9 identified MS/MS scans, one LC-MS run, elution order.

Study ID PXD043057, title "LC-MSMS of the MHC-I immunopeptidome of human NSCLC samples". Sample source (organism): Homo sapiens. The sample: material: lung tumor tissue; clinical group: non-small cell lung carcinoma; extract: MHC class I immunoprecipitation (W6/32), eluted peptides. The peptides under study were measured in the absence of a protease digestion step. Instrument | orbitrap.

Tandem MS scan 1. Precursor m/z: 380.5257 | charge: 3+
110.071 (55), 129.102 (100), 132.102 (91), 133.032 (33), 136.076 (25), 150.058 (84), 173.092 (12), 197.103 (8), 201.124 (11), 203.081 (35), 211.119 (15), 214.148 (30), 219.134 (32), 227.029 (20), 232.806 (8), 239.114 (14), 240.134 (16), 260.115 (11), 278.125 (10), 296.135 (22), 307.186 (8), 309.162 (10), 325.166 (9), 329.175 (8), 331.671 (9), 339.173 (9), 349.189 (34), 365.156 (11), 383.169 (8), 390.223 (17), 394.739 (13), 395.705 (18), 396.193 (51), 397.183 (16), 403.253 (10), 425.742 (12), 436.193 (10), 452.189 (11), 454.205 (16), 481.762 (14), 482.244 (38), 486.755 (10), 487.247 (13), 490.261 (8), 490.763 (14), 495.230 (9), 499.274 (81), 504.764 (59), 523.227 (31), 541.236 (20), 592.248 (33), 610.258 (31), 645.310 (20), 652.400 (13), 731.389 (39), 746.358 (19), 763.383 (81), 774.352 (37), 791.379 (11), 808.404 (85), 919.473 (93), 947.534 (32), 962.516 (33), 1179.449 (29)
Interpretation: ARRDYEKAM
P(correct): 0.99
Mass error: -0.0 ppm
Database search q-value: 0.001
Species: Homo sapiens
Precursor neutral mass: 1138.555 Da
Ions assigned:
* 150.06 = y_1
* 349.19 = y_3
* 499.27 = b_4
* 331.67 = b_5^2
* 791.38 = b_6
* 396.19 = b_6^2
* 919.47 = b_7
* 211.12 = b_2-NH3
* 482.24 = b_4-NH3
* 645.31 = b_5-NH3
* 774.35 = b_6-NH3
* 486.76 = b_8-H2O^2
* 487.25 = b_8-NH3^2
* 763.38 = a_6
* 136.08 = imm(Y)

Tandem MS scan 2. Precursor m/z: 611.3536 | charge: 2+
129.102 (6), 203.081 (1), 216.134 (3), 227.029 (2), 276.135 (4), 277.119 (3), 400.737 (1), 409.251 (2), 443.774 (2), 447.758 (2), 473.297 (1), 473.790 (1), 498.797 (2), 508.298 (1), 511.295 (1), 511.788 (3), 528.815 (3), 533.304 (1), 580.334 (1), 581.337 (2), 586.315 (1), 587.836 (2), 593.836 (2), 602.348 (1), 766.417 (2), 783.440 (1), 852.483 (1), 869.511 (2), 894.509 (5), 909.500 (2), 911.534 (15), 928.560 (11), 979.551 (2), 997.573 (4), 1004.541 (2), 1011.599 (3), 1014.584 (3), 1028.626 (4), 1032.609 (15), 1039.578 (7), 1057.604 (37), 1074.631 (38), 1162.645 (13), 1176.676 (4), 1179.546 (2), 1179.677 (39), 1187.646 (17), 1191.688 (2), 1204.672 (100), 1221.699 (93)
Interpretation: RRRMISKQF
P(correct): 0.90
Mass error: +0.2 ppm
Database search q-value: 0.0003
Precursor neutral mass: 1220.693 Da
Ions assigned:
* 909.50 = y_7
* 533.30 = y_8^2
* 400.74 = b_6^2
* 928.56 = b_7
* 528.82 = b_8^2
* 276.14 = y_2-H2O
* 277.12 = y_2-NH3
* 783.44 = b_6-NH3
* 911.53 = b_7-NH3
* 602.35 = parent-H2O^2
* 1221.70 = parent

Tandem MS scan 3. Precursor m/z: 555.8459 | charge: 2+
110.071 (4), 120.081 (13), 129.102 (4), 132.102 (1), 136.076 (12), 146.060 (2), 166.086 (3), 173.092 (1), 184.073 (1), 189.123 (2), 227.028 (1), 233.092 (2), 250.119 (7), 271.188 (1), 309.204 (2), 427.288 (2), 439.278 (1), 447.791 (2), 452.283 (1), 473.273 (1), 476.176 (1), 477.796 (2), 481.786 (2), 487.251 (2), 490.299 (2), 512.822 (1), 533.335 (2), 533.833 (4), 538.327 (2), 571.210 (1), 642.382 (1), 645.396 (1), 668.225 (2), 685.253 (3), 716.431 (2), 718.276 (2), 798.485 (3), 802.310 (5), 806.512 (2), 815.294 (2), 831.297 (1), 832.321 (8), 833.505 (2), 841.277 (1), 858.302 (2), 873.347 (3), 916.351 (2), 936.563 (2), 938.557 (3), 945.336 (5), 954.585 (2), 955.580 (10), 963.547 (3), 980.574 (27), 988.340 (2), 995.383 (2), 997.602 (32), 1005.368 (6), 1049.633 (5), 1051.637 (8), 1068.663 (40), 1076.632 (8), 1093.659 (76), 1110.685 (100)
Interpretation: RRRPIATAGL
P(correct): 0.90
Mass error: -0.8 ppm
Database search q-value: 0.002
Precursor neutral mass: 1109.677 Da
Ions assigned:
* 132.10 = y_1
* 189.12 = y_2
* 642.38 = y_7
* 798.49 = y_8
* 954.59 = y_9
* 477.80 = y_9^2
* 490.30 = b_9^2
* 452.28 = b_3-NH3
* 481.79 = b_9-NH3^2
* 1110.69 = parent

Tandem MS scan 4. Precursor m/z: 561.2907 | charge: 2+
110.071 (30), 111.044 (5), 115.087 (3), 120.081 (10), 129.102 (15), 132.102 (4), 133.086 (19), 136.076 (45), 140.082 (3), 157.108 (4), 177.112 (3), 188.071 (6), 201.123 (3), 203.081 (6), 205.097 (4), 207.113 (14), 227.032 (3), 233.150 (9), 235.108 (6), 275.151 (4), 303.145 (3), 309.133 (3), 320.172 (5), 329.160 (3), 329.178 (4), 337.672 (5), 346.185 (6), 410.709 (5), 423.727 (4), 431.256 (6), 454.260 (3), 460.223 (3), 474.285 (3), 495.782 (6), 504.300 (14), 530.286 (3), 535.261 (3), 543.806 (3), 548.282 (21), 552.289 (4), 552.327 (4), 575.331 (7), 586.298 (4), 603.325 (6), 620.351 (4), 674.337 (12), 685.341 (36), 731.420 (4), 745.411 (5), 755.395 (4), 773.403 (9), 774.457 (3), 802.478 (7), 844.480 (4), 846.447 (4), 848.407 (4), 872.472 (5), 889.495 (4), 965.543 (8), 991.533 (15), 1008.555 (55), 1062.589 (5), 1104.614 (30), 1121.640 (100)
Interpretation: RYSPVKDAW
P(correct): 0.90
Mass error: +0.3 ppm
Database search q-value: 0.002
Species: Homo sapiens
Precursor neutral mass: 1120.567 Da
Ions assigned:
* 205.10 = y_1
* 320.17 = b_2
* 603.33 = b_5
* 731.42 = b_6
* 846.45 = b_7
* 423.73 = b_7^2
* 303.15 = b_2-NH3
* 586.30 = b_5-NH3
* 575.33 = a_5
* 552.29 = parent-H2O^2
* 136.08 = imm(Y)

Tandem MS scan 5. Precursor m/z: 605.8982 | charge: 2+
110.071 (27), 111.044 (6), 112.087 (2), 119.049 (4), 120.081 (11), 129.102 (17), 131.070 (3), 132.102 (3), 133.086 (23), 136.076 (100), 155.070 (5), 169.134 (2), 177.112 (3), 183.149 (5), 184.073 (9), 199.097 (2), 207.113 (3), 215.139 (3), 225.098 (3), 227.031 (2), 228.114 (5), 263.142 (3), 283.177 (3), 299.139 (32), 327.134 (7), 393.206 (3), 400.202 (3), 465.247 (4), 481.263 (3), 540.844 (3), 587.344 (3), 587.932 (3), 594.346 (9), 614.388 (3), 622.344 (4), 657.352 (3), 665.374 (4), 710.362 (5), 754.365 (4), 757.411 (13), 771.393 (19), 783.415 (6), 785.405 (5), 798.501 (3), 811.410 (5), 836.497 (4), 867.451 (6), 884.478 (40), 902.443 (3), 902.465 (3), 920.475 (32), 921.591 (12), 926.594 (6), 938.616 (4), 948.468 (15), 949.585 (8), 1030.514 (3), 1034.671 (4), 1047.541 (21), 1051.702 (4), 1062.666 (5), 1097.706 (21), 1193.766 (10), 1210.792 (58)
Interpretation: KRKHRFILL
P(correct): 0.90
Mass error: -0.3 ppm
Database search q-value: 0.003
Species: Homo sapiens
Precursor neutral mass: 1209.782 Da
Ions assigned:
* 132.10 = y_1
* 798.50 = y_6
* 926.59 = y_7
* 836.50 = b_6-NH3
* 949.59 = b_7-NH3
* 1062.67 = b_8-NH3
* 1210.79 = parent
* 110.07 = imm(H)
* 112.09 = imm(R-NH3)
* 120.08 = imm(F)
Apparently also in the isolation window: YYLNRTHML (2+), giving y_2 263.14, b_2 327.13, y_3 400.20, y_5 657.35, b_5 710.36, y_6 771.39, b_6 811.41, y_7 884.48, b_7 948.47, y_8 1047.54

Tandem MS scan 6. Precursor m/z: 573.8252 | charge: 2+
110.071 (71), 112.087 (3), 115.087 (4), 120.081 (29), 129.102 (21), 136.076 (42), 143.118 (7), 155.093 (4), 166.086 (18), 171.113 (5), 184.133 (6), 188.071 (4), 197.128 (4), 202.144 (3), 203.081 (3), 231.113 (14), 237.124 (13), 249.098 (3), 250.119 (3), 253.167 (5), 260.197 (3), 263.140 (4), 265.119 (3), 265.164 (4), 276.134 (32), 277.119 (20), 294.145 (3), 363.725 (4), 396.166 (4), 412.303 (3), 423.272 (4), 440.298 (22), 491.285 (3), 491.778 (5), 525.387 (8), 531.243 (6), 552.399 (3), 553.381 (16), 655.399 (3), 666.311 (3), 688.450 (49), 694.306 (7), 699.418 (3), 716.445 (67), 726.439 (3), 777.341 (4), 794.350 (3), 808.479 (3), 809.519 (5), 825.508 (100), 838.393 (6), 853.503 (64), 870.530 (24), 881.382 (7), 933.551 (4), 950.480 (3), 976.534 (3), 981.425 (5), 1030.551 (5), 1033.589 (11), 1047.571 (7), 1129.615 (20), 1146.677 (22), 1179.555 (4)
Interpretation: VAIRIYHQF
P(correct): 0.99
Mass error: +1.1 ppm
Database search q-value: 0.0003
Species: Homo sapiens
Precursor neutral mass: 1145.636 Da
Ions assigned:
* 166.09 = y_1
* 294.15 = y_2
* 976.53 = y_7
* 1047.57 = y_8
* 171.11 = b_2
* 440.30 = b_4
* 553.38 = b_5
* 716.45 = b_6
* 853.50 = b_7
* 491.29 = b_8^2
* 276.13 = y_2-H2O
* 277.12 = y_2-NH3
* 1030.55 = y_8-NH3
* 423.27 = b_4-NH3
* 699.42 = b_6-NH3
* 143.12 = a_2
* 412.30 = a_4
* 525.39 = a_5
* 688.45 = a_6
* 825.51 = a_7
* 110.07 = imm(H)
* 112.09 = imm(R-NH3)
* 120.08 = imm(F)
* 136.08 = imm(Y)

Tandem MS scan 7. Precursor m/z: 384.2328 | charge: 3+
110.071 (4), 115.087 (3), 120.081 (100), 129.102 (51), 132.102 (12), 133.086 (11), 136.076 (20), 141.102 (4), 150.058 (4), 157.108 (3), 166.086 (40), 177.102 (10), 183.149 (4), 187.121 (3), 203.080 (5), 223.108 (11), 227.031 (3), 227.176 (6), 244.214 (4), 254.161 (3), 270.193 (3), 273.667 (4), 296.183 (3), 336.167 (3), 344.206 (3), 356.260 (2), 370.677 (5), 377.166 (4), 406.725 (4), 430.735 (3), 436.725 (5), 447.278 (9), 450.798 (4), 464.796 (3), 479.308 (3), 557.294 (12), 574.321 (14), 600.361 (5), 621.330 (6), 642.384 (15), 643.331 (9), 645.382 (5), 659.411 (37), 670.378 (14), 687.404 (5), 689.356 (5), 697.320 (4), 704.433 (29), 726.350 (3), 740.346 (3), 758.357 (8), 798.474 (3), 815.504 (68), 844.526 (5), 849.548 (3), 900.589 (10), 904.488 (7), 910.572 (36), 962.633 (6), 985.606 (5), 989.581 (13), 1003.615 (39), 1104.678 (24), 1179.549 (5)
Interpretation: RRFNIKLGF
P(correct): 0.99
Mass error: -0.5 ppm
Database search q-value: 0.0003
Species: Homo sapiens
Precursor neutral mass: 1149.677 Da
Ions assigned:
* 166.09 = y_1
* 223.11 = y_2
* 157.11 = b_2^2
* 574.32 = b_4
* 687.40 = b_5
* 344.21 = b_5^2
* 815.50 = b_6
* 464.80 = b_7^2
* 985.61 = b_8
* 296.18 = b_2-NH3
* 557.29 = b_4-NH3
* 670.38 = b_5-NH3
* 798.47 = b_6-NH3
* 910.57 = b_7-H2O
* 659.41 = a_5
* 120.08 = imm(F)

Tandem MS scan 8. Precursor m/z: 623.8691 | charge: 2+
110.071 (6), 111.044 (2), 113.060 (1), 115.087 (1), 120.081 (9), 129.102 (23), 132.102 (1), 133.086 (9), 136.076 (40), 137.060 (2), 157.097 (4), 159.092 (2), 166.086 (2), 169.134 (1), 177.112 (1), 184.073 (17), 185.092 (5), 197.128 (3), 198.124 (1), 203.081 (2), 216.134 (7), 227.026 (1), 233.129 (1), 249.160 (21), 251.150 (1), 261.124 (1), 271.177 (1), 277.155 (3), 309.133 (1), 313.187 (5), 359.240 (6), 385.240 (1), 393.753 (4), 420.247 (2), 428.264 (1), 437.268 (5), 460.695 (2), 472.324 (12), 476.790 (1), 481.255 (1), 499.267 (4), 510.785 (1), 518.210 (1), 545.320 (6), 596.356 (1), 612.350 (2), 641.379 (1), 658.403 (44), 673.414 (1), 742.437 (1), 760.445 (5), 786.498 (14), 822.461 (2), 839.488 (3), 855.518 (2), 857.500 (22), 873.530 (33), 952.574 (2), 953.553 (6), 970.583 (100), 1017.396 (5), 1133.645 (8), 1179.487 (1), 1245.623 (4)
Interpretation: IYPSKWIARL
P(correct): 0.99
Mass error: +0.2 ppm
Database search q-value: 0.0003
Species: Homo sapiens
Precursor neutral mass: 1245.724 Da
Ions assigned:
* 132.10 = y_1
* 359.24 = y_3
* 472.32 = y_4
* 658.40 = y_5
* 786.50 = y_6
* 393.75 = y_6^2
* 873.53 = y_7
* 437.27 = y_7^2
* 970.58 = y_8
* 1133.65 = y_9
* 277.16 = b_2
* 271.18 = y_2-NH3
* 641.38 = y_5-NH3
* 385.24 = y_6-NH3^2
* 855.52 = y_7-H2O
* 428.26 = y_7-H2O^2
* 952.57 = y_8-H2O
* 953.55 = y_8-NH3
* 476.79 = y_8-H2O^2
* 249.16 = a_2
* 157.10 = internal PS-CO
* 185.09 = internal PS
* 198.12 = internal SK-H2O
* 216.13 = internal SK
* 233.13 = internal YP-CO
* 261.12 = internal YP
* 313.19 = internal PSK
* 499.27 = internal PSKW
* 612.35 = internal PSKWI
* 136.08 = imm(Y)
* 159.09 = imm(W)

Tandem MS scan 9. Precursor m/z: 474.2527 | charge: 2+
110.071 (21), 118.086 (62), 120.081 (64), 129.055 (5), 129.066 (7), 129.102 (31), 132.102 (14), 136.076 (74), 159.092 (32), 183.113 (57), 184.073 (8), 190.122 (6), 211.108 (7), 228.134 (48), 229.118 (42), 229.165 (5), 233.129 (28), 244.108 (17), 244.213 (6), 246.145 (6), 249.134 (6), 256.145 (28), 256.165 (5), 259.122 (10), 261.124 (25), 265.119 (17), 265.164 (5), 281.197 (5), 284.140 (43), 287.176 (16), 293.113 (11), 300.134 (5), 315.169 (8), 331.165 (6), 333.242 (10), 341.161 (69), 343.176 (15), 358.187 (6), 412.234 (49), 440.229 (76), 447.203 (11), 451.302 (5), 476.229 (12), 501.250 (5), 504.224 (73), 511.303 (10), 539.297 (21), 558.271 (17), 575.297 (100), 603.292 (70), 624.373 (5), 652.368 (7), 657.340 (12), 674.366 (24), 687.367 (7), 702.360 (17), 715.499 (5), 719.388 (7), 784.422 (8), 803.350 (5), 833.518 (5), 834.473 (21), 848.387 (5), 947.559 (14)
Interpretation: YPWGVVQV
P(correct): 0.99
Mass error: -0.4 ppm
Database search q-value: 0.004
Precursor neutral mass: 946.491 Da
Ions assigned:
* 118.09 = y_1
* 246.15 = y_2
* 261.12 = b_2
* 447.20 = b_3
* 504.22 = b_4
* 603.29 = b_5
* 702.36 = b_6
* 228.13 = y_2-H2O
* 229.12 = y_2-NH3
* 233.13 = a_2
* 476.23 = a_4
* 575.30 = a_5
* 674.37 = a_6
* 256.17 = internal GVV
* 341.16 = internal PWG
* 343.18 = internal WGV
* 440.23 = internal PWGV
* 539.30 = internal PWGVV
* 136.08 = imm(Y)
* 159.09 = imm(W)